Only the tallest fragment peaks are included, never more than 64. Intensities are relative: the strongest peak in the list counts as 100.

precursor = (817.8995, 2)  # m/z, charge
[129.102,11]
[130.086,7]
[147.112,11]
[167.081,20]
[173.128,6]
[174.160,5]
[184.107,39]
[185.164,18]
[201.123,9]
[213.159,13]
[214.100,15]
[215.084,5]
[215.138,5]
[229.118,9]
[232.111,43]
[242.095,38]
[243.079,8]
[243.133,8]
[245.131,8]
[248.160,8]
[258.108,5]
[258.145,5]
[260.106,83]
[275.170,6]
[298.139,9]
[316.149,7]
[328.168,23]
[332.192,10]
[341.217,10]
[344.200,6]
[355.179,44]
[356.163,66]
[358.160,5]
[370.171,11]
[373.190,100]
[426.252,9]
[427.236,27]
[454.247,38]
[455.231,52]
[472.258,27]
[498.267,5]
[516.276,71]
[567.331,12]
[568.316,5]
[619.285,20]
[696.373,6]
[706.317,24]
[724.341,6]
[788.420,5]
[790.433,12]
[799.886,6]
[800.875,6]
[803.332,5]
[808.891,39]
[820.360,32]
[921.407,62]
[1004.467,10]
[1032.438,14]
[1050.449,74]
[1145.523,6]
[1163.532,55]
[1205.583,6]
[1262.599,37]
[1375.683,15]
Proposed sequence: QMIVIETNSCPSGQK - very strong, 99%
Modified residues: none; Error: +2.5 ppm; Backbone bonds with an ion: 12 of 14; Order taken from the database: Q1-M2, P11-S12
Interpreted peaks:
m/z 147.112: y1
m/z 275.170: y2
m/z 332.192: y3
m/z 516.276: y5
m/z 619.285: y6
m/z 706.317: y7
m/z 820.360: y8
m/z 921.407: y9
m/z 1050.449: y10
m/z 1163.532: y11
m/z 1262.599: y12
m/z 1375.683: y13
m/z 260.106: b2
m/z 373.190: b3
m/z 472.258: b4
m/z 129.102: y1-H2O
m/z 130.086: y1-NH3
m/z 258.145: y2-NH3
m/z 498.267: y5-H2O
m/z 803.332: y8-NH3
m/z 1032.438: y10-H2O
m/z 1145.523: y11-H2O
m/z 242.095: b2-H2O
m/z 243.079: b2-NH3
m/z 355.179: b3-H2O
m/z 356.163: b3-NH3
m/z 454.247: b4-H2O
m/z 455.231: b4-NH3
m/z 567.331: b5-H2O
m/z 568.316: b5-NH3
m/z 696.373: b6-H2O
m/z 232.111: a2
m/z 808.891: precursor-H2O++
m/z 185.164: int. IV-CO
m/z 213.159: int. IV
m/z 215.138: int. IE-CO
m/z 243.133: int. IE
m/z 245.131: int. MI
m/z 344.200: int. MIV
m/z 370.171: int. PSGQ

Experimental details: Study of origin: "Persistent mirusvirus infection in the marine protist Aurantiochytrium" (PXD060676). The study asks whether two mirusvirus-like genomic elements in the marine protist Aurantiochytrium limacinum, an episome (AurliV-1) and a chromosomal integrant (AurliV-2), are expressed and produce virions. Proteomes of cells grown in standard medium and under starvation were compared by label-free DDA and DIA LC-MS/MS to detect and quantify viral proteins. Experimental condition: organism: Aurantiochytrium limacinum; strain: ATCC MYA-1381. The digestion used trypsin. These are HCD spectra acquired on Orbitrap Fusion Lumos.